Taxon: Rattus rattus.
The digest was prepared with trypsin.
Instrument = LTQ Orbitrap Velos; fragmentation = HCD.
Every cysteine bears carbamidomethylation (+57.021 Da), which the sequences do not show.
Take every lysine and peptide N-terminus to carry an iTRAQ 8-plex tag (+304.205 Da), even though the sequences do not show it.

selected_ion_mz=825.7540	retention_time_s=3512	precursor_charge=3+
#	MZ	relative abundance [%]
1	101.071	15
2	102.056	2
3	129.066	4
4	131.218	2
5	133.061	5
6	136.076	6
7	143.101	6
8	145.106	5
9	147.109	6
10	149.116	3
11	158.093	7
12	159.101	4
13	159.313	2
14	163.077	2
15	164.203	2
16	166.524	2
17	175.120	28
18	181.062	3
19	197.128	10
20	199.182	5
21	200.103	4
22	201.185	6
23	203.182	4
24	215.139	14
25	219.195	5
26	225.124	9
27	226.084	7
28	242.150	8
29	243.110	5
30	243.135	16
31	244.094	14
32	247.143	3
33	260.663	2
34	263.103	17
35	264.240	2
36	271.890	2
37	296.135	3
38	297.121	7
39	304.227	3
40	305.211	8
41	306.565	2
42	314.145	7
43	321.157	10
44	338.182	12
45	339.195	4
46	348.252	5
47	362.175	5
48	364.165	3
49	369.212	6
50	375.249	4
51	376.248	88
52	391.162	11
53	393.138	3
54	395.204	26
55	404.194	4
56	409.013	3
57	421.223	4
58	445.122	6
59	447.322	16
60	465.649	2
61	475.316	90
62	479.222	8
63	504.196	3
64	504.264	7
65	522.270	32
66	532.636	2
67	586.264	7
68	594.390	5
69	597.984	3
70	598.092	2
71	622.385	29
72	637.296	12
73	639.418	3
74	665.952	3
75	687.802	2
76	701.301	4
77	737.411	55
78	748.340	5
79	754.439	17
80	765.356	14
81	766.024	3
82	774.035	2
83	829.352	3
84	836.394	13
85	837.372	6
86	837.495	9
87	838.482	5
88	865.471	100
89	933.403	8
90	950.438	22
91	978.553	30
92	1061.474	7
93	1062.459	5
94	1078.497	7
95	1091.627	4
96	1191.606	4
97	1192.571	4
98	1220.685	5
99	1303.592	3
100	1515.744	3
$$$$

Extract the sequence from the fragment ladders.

Taking the precursor at m/z 825.7540 with its charge of 3+, we get a neutral mass of 2474.240 Da.

y ladder as read from the C-terminus, with water plus a proton (19.018) as the base:
y1 175.120: +156.102 = R
y2 338.182: +163.062 = Y
y4 586.264: +248.082 = maybe M(+15.99) + T; order not shown
y5 701.301: +115.037 = D
y6 829.352: +128.051 = Q
Step from the final y ion to the whole peptide (MH+): 1645.90 = residues not identified by this step

b series | from N-terminus | start H+ (1.007):
b1 376.248: +375.241 = A with the terminal +304.21
b2 475.316: +99.068 = V
b3 622.385: +147.069 = F
b4 737.411: +115.026 = D
b5 865.471: +128.060 = Q
b6 978.553: +113.082 = L/I
b7 1091.627: +113.074 = L/I
b8 1220.685: +129.058 = E

Given the precursor mass, the b ion at 1220.685 and the y ion at 829.352 break bonds that are 426.22 apart: residues not identified by this step

So far the sequence reads AVFDQLLE{426.22}QD{248.082}YR, with masses in place of the unread parts. L = Leu or Ile.

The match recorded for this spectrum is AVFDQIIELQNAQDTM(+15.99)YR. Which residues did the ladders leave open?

The gap of 426.22 is LQNA, calculated 426.223.
The gap of 248.082 is TM(+15.99), calculated 248.083.
Whole peptide: calculated 2474.242 Da, measured 2474.240.

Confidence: 0.99
Fragment matches:
175.120,y1 +R
338.182,y2 +Y
243.110,y3++ +M(+15.99)
586.264,y4 +T
701.301,y5 +D
829.352,y6 +Q
376.248,b1 +A
475.316,b2 +V
622.385,b3 +F
737.411,b4 +D
865.471,b5 +Q
978.553,b6 +I
1091.627,b7 +I
1220.685,b8 +E
158.093,y1-NH3
321.157,y2-NH3
421.223,y3-CH4SO
522.270,y4-CH4SO
637.296,y5-CH4SO
765.356,y6-CH4SO
836.394,y7-CH4SO
950.438,y8-CH4SO
1078.497,y9-CH4SO
348.252,a1
447.322,a2
594.390,a3
200.103,int AQ
215.139,int IE-CO
225.124,int IE-H2O
242.150,int QI
243.135,int IE
244.094,int DQ
247.143,int VF
263.103,int FD
314.145,int QNA
362.175,int VFD
391.162,int FDQ
101.071,Q immonium
102.056,E immonium
136.076,Y immonium
305.211,whole tag